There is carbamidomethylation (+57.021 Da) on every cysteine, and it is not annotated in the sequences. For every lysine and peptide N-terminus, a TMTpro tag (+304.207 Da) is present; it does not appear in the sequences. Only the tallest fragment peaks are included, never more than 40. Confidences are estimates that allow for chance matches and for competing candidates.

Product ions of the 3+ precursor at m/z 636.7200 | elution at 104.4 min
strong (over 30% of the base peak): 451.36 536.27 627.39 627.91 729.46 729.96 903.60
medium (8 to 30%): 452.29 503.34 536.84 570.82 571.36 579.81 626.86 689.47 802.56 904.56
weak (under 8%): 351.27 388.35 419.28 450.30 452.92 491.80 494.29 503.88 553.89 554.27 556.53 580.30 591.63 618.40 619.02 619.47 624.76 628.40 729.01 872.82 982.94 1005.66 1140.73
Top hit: DGLVLTPASLWK
Probability: 90%
Mods: only the fixed ones | Calculated monoisotopic mass: 1907.1377 Da | Error: +0.2 ppm | Explained intensity: 61% | Cleavages seen: 6 of 11 | Neutral mass: 1907.138 Da | Residues whose order the peaks leave open: D1-V4, P7-A8, L10-W11
Ion assignments: 419.28 = y4++, 451.36 = y1, 503.34 = y6++, 536.27 = b8++, 553.89 = y7++, 570.82 = b9-H2O++, 579.81 = b9++, 619.47 = y2-H2O, 627.39 = b10-H2O++, 689.47 = b4, 729.46 = b11++, 802.56 = b5, 903.60 = b6, 904.56 = b6 isotope, 1005.66 = y6, 1140.73 = b9-H2O

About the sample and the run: Biological source: Macaca mulatta. Conditions of this sample: run type: fraction series; material: seminal fluid; mixed conditions: pre-THC, moderate THC, heavy THC and post-discontinuation samples plus pooled reference. Cleavage enzyme: trypsin. Instrument: Orbitrap Fusion. Fragment m/z values are accurate only to about 0.5.